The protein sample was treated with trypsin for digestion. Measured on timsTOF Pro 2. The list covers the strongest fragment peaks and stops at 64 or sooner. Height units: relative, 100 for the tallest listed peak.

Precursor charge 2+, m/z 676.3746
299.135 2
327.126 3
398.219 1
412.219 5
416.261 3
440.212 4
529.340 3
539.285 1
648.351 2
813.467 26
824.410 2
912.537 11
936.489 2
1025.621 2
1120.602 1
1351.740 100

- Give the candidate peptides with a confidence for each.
  1) [Gln->pyro-Glu]-QSGAIVHFIALGR 99%

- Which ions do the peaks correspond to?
  precursor: 1351.740
y7: 813.467
y8: 912.537
a5: 412.219
b5: 440.212
y5: 529.340
b4: 327.126
y4: 416.261
b9: 936.489
a4: 299.135
y9: 1025.621
b11: 1120.602
b6: 539.285
internal HFI: 398.219

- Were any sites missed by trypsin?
  Zero.